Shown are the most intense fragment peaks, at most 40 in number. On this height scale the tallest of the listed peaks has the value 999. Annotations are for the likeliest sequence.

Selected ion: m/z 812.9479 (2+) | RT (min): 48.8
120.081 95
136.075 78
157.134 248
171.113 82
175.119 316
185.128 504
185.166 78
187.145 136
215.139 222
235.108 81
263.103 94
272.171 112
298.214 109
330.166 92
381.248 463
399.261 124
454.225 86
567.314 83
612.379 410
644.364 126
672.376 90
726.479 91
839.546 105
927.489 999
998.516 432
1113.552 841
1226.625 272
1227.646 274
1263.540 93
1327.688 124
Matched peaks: 175.119 is y1+, 644.364 is y6+, 927.489 is y9+, 998.516 is y10+, 1113.552 is y11+, 1226.625 is y12+, 1327.688 is y13+, 185.128 is b2+, 298.214 is b3+, 399.261 is b4+, 381.248 is b4-H2O+, 157.134 is a2+, 187.145 is internal-LT-CO, 215.139 is internal-LT, 330.166 is internal-TID
Candidates:
1) IALTIDAPADVVEAAR: very strong
Chemical formula: C71H121N19O24; Intensity explained: 73%; Bonds covered: 8 of 15; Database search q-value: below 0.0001; Protein match: Isoleucine--tRNA ligase (ileS, A0A9R0NVN2); Residues: 996-1011

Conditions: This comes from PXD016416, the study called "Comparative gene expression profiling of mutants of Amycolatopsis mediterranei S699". The material is from Amycolatopsis mediterranei S699. Sample conditions: material: cells. Proteolytic enzyme: trypsin. The instrument used was Q Exactive.